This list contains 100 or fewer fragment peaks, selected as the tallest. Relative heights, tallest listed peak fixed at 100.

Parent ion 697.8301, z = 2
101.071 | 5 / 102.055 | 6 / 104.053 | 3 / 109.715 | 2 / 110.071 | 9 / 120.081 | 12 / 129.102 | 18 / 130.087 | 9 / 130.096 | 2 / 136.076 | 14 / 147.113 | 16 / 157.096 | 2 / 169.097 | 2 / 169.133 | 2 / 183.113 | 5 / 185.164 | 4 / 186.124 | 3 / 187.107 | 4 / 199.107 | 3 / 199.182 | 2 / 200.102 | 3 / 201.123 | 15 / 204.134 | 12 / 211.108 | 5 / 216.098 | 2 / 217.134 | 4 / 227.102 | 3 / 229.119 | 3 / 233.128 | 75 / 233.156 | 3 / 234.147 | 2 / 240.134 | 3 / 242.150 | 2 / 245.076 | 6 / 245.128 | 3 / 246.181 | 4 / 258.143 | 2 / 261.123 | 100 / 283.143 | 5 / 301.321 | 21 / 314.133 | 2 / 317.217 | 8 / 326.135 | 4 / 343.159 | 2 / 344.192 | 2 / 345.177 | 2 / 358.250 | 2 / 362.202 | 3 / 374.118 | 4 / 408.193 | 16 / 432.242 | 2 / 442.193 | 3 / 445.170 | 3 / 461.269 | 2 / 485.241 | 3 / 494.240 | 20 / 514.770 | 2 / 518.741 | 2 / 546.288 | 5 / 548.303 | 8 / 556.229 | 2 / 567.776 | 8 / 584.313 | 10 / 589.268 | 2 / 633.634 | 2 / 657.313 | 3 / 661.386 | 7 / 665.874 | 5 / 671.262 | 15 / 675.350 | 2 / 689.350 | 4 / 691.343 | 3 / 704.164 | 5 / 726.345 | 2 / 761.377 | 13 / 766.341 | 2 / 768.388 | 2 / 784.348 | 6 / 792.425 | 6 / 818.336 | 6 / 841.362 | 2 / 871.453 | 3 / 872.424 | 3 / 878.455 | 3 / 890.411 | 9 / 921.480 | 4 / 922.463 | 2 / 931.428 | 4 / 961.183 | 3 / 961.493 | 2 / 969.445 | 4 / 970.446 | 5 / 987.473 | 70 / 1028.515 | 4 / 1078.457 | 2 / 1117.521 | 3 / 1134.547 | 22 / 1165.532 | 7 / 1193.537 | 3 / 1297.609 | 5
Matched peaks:
* 101.071 = immonium Q
* 102.055 = immonium E
* 120.081 = immonium F
* 129.102 = y1-H2O
* 130.087 = y1-NH3
* 136.076 = immonium Y
* 147.113 = y1
* 186.124 = y2-H2O
* 187.107 = y2-NH3
* 199.107 = PE-CO internal
* 201.123 = DI-CO internal
* 204.134 = y2
* 216.098 = SQ internal
* 217.134 = FP-CO internal
* 227.102 = PE internal
* 229.119 = DI internal
* 233.128 = a2
* 245.128 = FP internal
* 261.123 = b2
* 314.133 = PES internal
* 317.217 = y3
* 343.159 = NDI internal
* 408.193 = b3
* 432.242 = y4
* 442.193 = PESQ internal
* 445.170 = SQND internal
* 485.241 = y9-H2O++
* 494.240 = y9++
* 546.288 = y5
* 567.776 = y10++
* 657.313 = y6-NH3
* 671.262 = PESQND internal
* 761.377 = y7
* 890.411 = y8
* 970.446 = y9-NH3
* 987.473 = y9
* 1078.457 = b9
* 1117.521 = y10-NH3
* 1134.547 = y10
* 1297.609 = y11
Peptide: PYFPESQNDIGK, near certain, 99%
Error: -4.1 ppm
From protein: Ankyrin-3 (Ank3, G5E8K5)
Measured neutral mass: 1393.646 Da
Order taken from the database: S6-Q7

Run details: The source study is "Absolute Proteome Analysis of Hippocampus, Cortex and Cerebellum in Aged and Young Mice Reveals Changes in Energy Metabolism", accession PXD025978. Derived from Mus musculus. Recorded for this sample: strain: C57BL/10J; extract: SDS lysate, MED FASP LysC and trypsin digest. Peptides were generated by digestion with trypsin. Instrument: Q Exactive HF (fragmentation by HCD).